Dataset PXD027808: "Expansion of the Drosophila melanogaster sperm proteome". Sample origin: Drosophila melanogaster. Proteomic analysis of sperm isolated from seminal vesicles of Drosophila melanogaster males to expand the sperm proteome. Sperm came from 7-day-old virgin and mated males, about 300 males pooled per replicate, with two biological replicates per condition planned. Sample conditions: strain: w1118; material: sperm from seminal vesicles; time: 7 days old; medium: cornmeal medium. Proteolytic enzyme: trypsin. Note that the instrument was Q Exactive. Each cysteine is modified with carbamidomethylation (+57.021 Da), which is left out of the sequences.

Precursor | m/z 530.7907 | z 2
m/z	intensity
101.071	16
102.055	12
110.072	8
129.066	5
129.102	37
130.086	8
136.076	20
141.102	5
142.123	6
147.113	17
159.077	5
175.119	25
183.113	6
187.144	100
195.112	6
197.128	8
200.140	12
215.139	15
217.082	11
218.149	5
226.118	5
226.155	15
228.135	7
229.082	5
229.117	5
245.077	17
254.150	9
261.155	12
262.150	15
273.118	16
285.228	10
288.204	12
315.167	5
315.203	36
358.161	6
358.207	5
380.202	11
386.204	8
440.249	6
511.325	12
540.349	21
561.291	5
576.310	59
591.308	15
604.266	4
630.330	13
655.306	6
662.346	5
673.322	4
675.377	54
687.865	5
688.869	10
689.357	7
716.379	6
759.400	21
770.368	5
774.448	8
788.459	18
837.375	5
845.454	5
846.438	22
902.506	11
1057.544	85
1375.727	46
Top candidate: SANLVSNSLR 0.99
PTMs: none | Formula: C43H77N15O16 | Precursor error: -0.4 ppm | Share of listed intensity explained: 22% | Cleavages seen: 6 of 9 | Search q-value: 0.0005 | Protein match: Sodium chloride cotransporter 69, isoform E (Ncc69, M9PI37) | Protein positions: 967-976
Explained peaks: b2 at 159.08, y1 at 175.12, b3 at 273.12, y2 at 288.20, internal NSL at 315.17, y3-NH3 at 358.21, b4 at 386.20, y5 at 576.31, y6 at 675.38, y7 at 788.46, y8 at 902.51